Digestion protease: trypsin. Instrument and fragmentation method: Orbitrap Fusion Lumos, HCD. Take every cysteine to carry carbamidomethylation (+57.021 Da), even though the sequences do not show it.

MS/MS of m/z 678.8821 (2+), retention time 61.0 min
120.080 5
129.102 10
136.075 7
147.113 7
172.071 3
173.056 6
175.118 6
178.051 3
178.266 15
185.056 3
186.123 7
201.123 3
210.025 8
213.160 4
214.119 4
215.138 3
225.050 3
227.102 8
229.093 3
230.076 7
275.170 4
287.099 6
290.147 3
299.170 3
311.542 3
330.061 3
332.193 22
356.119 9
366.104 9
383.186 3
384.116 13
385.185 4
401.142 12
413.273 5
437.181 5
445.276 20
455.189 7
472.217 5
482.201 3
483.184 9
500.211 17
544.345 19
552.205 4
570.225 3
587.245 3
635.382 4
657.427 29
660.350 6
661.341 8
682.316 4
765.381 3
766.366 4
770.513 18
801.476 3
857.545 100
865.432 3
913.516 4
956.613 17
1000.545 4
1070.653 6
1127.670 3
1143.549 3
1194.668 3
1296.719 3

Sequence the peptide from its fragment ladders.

The uncharged mass of the precursor at m/z 678.8821 (2+) is 1355.750 Da.

With water plus a proton (19.018) as the starting point, the y ladder from the C-terminus reads:
y1 147.113: +128.095 = K
y? 275.170: +128.057 = a gap that could be Q, or A + G
y? 332.193: +57.023 = G
y? 445.276: +113.083 = L/I
y? 544.345: +99.069 = V
y? 657.427: +113.082 = L/I
y? 770.513: +113.086 = L/I
y? 857.545: +87.032 = S
y? 956.613: +99.068 = V
y? 1070.653: +114.040 = N
y? 1127.670: +57.017 = G
From the final y ion to the whole peptide (MH+): 229.09 = a gap that could be D + N, or Q + T

Reading from the N-terminal end, the b series starts at a proton (1.007):
b2 173.056: +172.049 = a gap that could be D + G
b3 230.076: +57.020 = G
b4 287.099: +57.023 = G
b5 401.142: +114.043 = N
b6 500.211: +99.069 = V
b7 587.245: +87.034 = S

Partial sequence: [172.049]GGNVSLLVLG[128.057]K. L is written for L/I.

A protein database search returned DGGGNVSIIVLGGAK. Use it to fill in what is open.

172.049 = DG (calculated 172.048)
128.057 = GA (calculated 128.059)
The peptide's calculated mass is 1355.741 Da.

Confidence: probable, 90%
Peak assignments:
147.113: y1 +K
275.170: y3 +GA
332.193: y4 +G
445.276: y5 +L
544.345: y6 +V
657.427: y7 +I
770.513: y8 +I
857.545: y9 +S
956.613: y10 +V
1070.653: y11 +N
1127.670: y12 +G
173.056: b2 +DG
230.076: b3 +G
287.099: b4 +G
401.142: b5 +N
500.211: b6 +V
587.245: b7 +S
129.102: y1-H2O
201.123: y2-NH3
384.116: b5-NH3
482.201: b6-H2O
483.184: b6-NH3
682.316: b8-H2O
472.217: a6
172.071: internal GN
186.123: internal NV-CO
213.160: internal IV
214.119: internal NV
229.093: internal GGN
299.170: internal LGGA
413.273: internal VSII